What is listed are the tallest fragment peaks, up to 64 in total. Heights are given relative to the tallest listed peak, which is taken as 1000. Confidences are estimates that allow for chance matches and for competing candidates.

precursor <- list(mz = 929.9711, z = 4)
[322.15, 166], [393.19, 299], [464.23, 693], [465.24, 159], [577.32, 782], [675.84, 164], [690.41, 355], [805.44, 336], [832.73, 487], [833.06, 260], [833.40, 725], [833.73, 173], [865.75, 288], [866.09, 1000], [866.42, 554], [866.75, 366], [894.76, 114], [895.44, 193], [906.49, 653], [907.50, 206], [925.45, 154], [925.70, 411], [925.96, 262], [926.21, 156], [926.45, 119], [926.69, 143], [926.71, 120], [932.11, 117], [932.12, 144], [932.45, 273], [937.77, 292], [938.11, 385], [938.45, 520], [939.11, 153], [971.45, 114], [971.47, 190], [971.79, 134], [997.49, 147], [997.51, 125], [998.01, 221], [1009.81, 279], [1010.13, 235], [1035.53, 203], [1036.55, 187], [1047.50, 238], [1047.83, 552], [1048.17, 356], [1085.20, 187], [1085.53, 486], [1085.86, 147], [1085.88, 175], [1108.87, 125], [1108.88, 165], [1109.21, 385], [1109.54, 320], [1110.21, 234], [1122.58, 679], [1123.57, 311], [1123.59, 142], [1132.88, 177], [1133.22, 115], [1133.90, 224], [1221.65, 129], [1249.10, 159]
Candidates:
  TGAGFKAGVKDYRLTYYTPDYQVSETDILAAFR: 0.90
PTMs: none
Theoretical neutral mass: 3715.8522 Da
Mass error: +0.8 ppm
Backbone bonds with an ion: 11 of 32
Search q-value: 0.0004
From protein: Ribulose bisphosphate carboxylase large chain (rbcL, P00878)
Fragment matches: 322.15 is y2, 393.19 is y3, 464.23 is y4, 465.24 is y4 isotope, 577.32 is y5, 690.41 is y6, 805.44 is y7, 832.73 is b22+++, 866.09 is b23+++, 906.49 is y8, 907.50 is y8 isotope, 925.70 is parent-H2O++++, 997.49 is b18++, 1009.81 is b27+++ or y25+++, 1035.53 is y9, 1047.83 is b28+++, 1085.53 is b29+++, 1109.21 is b30+++, 1122.58 is y10, 1123.57 is y10 isotope, 1132.88 is b31+++, 1221.65 is y11, 1249.10 is b22++

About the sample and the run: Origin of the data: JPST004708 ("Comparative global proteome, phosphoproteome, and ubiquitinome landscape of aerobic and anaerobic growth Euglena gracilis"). Taxonomy: Euglena gracilis. The sample: strain: NIES-48; material: cells; treatment: aerobic; medium: nitrogen-free modified Cramer-Myers medium pH 3.5; extract: K-epsilon-GG ubiquitin remnant peptide enrichment; method: timsTOF HT, 60 min gradient, DDA. Enzyme: trypsin. Expect fragment mass errors of up to 0.5 m/z.